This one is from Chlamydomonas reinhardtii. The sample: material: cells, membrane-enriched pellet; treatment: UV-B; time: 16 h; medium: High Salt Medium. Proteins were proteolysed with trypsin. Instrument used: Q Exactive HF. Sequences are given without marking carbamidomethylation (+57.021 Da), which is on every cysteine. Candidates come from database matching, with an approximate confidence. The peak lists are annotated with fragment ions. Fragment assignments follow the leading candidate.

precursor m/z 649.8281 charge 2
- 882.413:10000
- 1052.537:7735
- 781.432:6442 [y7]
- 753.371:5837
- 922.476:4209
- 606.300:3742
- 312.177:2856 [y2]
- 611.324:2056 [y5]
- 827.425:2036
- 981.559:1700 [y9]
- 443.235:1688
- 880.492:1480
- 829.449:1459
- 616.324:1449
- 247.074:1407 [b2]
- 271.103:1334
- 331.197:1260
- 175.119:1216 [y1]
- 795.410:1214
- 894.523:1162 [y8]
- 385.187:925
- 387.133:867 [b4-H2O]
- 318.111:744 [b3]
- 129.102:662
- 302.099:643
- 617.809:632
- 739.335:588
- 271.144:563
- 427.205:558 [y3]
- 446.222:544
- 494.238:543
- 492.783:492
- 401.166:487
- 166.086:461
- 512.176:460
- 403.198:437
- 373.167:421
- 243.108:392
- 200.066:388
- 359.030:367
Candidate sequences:
- (fo)-M(ox)AASLGIAIDHR, 0.75